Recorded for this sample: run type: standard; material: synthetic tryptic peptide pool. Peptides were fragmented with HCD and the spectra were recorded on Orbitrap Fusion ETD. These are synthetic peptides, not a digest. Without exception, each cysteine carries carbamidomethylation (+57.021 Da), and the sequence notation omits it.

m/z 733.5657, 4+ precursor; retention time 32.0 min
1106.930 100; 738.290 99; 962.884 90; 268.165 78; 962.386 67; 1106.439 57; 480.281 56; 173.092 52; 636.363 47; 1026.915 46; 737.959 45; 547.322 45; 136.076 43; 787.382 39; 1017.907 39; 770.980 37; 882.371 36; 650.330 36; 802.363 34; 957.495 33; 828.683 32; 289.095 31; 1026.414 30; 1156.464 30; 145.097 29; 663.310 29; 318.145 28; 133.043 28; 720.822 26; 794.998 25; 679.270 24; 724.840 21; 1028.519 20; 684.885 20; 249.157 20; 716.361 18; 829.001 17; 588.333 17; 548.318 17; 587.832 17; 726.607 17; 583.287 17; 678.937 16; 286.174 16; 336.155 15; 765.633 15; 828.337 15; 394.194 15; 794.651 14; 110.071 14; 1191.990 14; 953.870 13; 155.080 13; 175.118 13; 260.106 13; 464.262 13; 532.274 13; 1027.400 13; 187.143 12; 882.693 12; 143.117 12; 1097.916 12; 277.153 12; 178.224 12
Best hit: ATLYTAVCQCCYDCHAGIHGEAFAR [99%]
Modified residues: only the fixed ones
Chemical formula: C123H183N37O39S4
Monoisotopic mass: 2930.2357 Da
Mass error: -0.7 ppm
Intensity explained: 77%
Cleavages seen: 19 of 24
Ion assignments: Imm-H 110.07, Imm-C(cam) 133.04, Imm-Y 136.08, a2 145.10, b2-H2O 155.08, b2 173.09, y1 175.12, internal-LY-CO 249.16, internal-VC 260.11, b3-H2O 268.17, internal-LY 277.15, b3 286.17, internal-CQ 289.10, internal-YTA-H2O 318.15, internal-YTA 336.16, y7²⁺ 394.19, y4 464.26, b5-H2O 532.27, y11²⁺ 583.29, y6 650.33, y12²⁺ 663.31, y13²⁺ 720.82, y18³⁺ 737.96, y18³⁺+i 738.29, y19³⁺ 770.98, y7 787.38, y20³⁺ 794.65, y20³⁺+i 795.00, y14²⁺ 802.36, y21³⁺ 828.34, y21³⁺+i 828.68, y15²⁺ 882.37, y22³⁺ 882.69, y16-NH3²⁺ 953.87, y9 957.50, y16²⁺ 962.39, y16²⁺+i 962.88, y17-NH3²⁺ 1017.91, y17²⁺ 1026.41, y17²⁺+i 1026.92, y17²⁺+2i 1027.40, y10 1028.52, y18-NH3²⁺ 1097.92, y18²⁺ 1106.44, y18²⁺+i 1106.93